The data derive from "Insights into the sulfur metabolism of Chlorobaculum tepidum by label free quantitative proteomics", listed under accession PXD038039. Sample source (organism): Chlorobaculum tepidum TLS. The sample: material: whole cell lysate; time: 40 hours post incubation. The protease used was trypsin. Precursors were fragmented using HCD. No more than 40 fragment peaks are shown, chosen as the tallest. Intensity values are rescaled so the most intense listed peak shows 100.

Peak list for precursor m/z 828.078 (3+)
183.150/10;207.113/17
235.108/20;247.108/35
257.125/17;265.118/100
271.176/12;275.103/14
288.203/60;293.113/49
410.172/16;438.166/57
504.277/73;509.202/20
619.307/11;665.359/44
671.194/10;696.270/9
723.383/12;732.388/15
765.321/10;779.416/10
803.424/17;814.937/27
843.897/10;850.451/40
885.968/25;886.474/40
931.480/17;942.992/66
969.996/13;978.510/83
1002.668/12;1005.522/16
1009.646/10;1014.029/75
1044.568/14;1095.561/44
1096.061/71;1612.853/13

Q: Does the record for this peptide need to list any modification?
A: The answer is no.

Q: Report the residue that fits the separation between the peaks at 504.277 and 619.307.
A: Spacing 115.030 -> aspartate (D), residue mass 115.027.

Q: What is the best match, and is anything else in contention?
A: EYYAANAAALDRELQALDSEIR (0.99)

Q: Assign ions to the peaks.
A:
| m/z | ion |
|---|---|
| 288.20 | y2 |
| 504.28 | y4 |
| 619.31 | y5 |
| 732.39 | y6 |
| 803.42 | y7 |
| 931.48 | y8 |
| 1044.57 | y9 |
| 665.36 | y11^2 |
| 779.42 | y13^2 |
| 814.94 | y14^2 |
| 850.45 | y15^2 |
| 885.97 | y16^2 |
| 942.99 | y17^2 |
| 978.51 | y18^2 |
| 1014.03 | y19^2 |
| 1095.56 | y20^2 |
| 293.11 | b2 |
| 271.18 | y2-NH3 |
| 970.00 | y18-NH3^2 |
| 1005.52 | y19-NH3^2 |
| 275.10 | b2-H2O |
| 438.17 | b3-H2O |
| 509.20 | b4-H2O |
| 765.32 | b7-H2O |
| 265.12 | a2 |
| 207.11 | internal-YA-CO |
| 235.11 | internal-YA |
| 257.13 | internal-AAN |
| 886.47 | y16^2+i |
| 1096.06 | y20^2+i |

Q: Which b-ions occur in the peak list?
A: b2.

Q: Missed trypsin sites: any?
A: Yes, 1; the enzyme did not cut after R12.

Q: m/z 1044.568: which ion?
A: Peak m/z 1044.568 -> y9: the last 9 residues (LQALDSEIR), charge 1+.